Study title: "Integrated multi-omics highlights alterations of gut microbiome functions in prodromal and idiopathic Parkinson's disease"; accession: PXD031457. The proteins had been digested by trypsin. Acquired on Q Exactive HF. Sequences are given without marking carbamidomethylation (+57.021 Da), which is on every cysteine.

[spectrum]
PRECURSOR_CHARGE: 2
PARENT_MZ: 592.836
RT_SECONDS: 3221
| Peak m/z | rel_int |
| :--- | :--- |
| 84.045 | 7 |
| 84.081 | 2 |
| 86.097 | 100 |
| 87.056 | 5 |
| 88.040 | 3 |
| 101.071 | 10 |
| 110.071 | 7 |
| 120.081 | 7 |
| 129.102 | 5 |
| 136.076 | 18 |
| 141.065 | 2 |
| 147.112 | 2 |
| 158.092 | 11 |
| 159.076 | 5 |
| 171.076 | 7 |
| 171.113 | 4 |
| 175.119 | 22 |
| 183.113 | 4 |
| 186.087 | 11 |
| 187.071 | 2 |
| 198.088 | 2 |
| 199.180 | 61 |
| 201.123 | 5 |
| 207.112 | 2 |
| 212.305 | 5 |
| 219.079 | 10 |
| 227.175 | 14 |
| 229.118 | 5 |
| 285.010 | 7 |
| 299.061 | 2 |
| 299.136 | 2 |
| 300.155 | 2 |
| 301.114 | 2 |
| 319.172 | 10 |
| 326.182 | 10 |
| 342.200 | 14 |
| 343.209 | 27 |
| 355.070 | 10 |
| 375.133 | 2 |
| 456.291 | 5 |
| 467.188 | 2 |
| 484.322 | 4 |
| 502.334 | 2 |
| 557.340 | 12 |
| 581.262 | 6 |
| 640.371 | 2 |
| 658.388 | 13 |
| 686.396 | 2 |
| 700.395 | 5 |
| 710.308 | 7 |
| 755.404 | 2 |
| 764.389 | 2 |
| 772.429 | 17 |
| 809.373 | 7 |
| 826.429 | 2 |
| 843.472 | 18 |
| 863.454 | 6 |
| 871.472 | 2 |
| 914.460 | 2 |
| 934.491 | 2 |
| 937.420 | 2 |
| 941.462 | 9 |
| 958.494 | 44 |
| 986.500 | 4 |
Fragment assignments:
imm. L/I 86.097
imm. N 87.056
imm. D 88.040
y1-17 158.092
internal DA-28 159.076
y1 175.119
internal AN 186.087
internal DA 187.071
a2 199.180
internal ID-28 201.123
b2 227.175
internal ID 229.118
internal IDA 300.155
internal DAN 301.114
y3-17 326.182
b3 342.200
y3 343.209
y4 456.291
y5 557.340
y6-18 640.371
y6 658.388
y7-17 755.404
y7 772.429
y8 843.472
y9-17 941.462
y9 958.494
Call: LIDANTTIPAR (99%)
Mods: none | Elemental formula: C51H89N15O17 | Monoisotopic mass: 1183.6561 Da | Explained intensity: 70% | Bond coverage: 8 of 10 | Measured neutral mass: 1183.657 Da
Probably mixed in: DMQVEFDGSR [z=2] - y3 319.172, b3 375.133, y6 710.308, y7 809.373